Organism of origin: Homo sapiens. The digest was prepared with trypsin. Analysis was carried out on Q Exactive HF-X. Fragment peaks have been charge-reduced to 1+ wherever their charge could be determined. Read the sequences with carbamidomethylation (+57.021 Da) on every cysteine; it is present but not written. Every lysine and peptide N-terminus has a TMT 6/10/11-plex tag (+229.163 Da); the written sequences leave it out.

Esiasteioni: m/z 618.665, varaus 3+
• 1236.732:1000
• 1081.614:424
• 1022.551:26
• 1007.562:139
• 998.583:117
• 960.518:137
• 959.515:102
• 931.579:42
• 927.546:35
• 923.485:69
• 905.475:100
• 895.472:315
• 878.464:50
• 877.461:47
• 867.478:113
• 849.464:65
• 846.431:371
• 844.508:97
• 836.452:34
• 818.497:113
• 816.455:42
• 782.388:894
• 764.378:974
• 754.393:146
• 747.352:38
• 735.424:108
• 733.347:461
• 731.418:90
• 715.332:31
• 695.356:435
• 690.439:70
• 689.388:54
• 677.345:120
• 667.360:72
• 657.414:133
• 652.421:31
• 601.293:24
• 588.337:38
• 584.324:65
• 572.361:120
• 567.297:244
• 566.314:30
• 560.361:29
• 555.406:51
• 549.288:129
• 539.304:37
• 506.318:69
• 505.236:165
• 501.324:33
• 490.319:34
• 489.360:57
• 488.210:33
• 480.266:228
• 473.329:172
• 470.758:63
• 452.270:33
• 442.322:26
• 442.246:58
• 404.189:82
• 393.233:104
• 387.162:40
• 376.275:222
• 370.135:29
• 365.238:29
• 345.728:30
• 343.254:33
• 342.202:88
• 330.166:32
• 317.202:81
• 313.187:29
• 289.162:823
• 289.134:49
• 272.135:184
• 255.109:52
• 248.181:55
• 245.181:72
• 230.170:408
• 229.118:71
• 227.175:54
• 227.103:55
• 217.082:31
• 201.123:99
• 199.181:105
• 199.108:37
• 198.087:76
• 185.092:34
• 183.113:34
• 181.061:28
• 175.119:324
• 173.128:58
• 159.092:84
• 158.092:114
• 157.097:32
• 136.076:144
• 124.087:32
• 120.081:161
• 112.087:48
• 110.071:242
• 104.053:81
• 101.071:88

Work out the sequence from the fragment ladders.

The precursor appears at m/z 618.665 with charge 3+; its neutral mass is 1852.973 Da.

y ions in order from the C-terminus, measured from water plus a proton (19.018):
y1 175.119: +156.101 = R
y2 289.162: +114.043 = N
y3 404.189: +115.027 = D
y4 505.236: +101.047 = T
y6 733.347: +228.111 = a gap that could be D + L/I, or E + V, or M + P
y7 846.431: +113.084 = L/I
y8 959.515: +113.084 = L/I
From: last y ion; to: whole peptide (MH+); difference: 894.47 = a gap of unknown composition

b ladder, starting at 1.007 for a proton, read from the N-terminus:
b1 317.202: +316.195 = S with the terminal +229.16
b2 480.266: +163.064 = Y
b3 567.297: +87.031 = S
b4 695.356: +128.059 = Q
b5 782.388: +87.032 = S
b6 895.472: +113.084 = L/I

These steps get as far as SYSQSLLL<228.111>TDNR, leaving the gaps open. L = Leu or Ile.

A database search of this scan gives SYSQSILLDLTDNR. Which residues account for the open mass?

The gap of 228.111 is DL, calculated 228.111.
The whole peptide comes to 1852.973 Da, against 1852.973 measured.

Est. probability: 99%
Peak assignments:
| m/z | ion |
|---|---|
| 101.071 | imm Q |
| 112.087 | imm R-NH3 |
| 136.076 | imm Y |
| 158.092 | y1-NH3 |
| 173.128 | int SI-CO |
| 175.119 | y1 |
| 183.113 | int SI-H2O |
| 199.181 | int IL-CO |
| 201.123 | int SI |
| 217.082 | int TD |
| 227.175 | int IL |
| 229.118 | int LD |
| 230.170 | cleaved tag |
| 272.135 | y2-NH3 |
| 289.162 | y2 |
| 317.202 | b1 |
| 330.166 | int DLT |
| 342.202 | int LLD |
| 387.162 | y3-NH3 |
| 404.189 | y3 |
| 452.270 | a2 |
| 480.266 | b2 |
| 488.210 | y4-NH3 |
| 505.236 | y4 |
| 539.304 | a3 |
| 549.288 | b3-H2O |
| 567.297 | b3 |
| 601.293 | y5-NH3 |
| 667.360 | a4 |
| 677.345 | b4-H2O |
| 695.356 | b4 |
| 715.332 | y6-H2O |
| 733.347 | y6 |
| 754.393 | a5 |
| 764.378 | b5-H2O |
| 782.388 | b5 |
| 846.431 | y7 |
| 867.478 | a6 |
| 877.461 | b6-H2O |
| 878.464 | b6-H2O M+1 |
| 895.472 | b6 |
| 959.515 | y8 |